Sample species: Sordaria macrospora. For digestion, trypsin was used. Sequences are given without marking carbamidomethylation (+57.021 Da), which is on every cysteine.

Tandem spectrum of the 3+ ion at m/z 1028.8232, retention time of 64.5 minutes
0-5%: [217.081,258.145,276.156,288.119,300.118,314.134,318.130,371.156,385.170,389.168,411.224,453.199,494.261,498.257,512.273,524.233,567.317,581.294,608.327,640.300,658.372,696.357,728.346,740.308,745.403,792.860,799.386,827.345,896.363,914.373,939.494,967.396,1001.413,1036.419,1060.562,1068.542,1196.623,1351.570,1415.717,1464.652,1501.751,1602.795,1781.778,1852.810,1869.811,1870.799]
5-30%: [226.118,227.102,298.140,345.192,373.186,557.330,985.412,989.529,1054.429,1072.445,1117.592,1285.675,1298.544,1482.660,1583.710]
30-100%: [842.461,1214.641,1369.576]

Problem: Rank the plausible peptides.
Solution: APEPESESSASPEAITSEAPGAFPSTPAIEK, high

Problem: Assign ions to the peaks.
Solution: 217.081 internal-ES; 226.118 internal-APG; 227.102 internal-PE; 258.145 y2-H2O; 276.156 y2; 288.119 internal-SEA; 298.140 b3; 300.118 internal-TSE-H2O; 314.134 internal-PES; 318.130 internal-TSE; 373.186 internal-PGAF; 385.170 internal-ASPE; 389.168 internal-TSEA; 411.224 internal-PEAI; 453.199 internal-PEPE; 512.273 internal-PEAIT; 524.233 b5; 557.330 y5; 567.317 internal-PSTPAI; 658.372 y6; 740.308 b7; 745.403 y7; 827.345 b8; 842.461 y8; 896.363 b9-H2O; 914.373 b9; 967.396 b10-H2O; 985.412 b10; 989.529 y9; 1054.429 b11-H2O; 1060.562 y10; 1072.445 b11; 1117.592 y11; 1196.623 y12-H2O; 1214.641 y12; 1285.675 y13; 1298.544 b13; 1351.570 b14-H2O; 1369.576 b14; 1464.652 b15-H2O; 1482.660 b15; 1501.751 y15; 1583.710 b16; 1602.795 y16; 1781.778 b18-H2O; 1852.810 b19-H2O; 1870.799 b19

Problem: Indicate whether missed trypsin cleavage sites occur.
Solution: Zero missed sites.

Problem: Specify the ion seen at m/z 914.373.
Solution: m/z 914.373 is assigned as b9, that is, the first 9 residues (APEPESESS), charge 1+.

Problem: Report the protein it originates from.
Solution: Altered inheritance of mitochondria protein 21 (SMACR_03393, A0A8S8ZTY2), residues 937 to 967.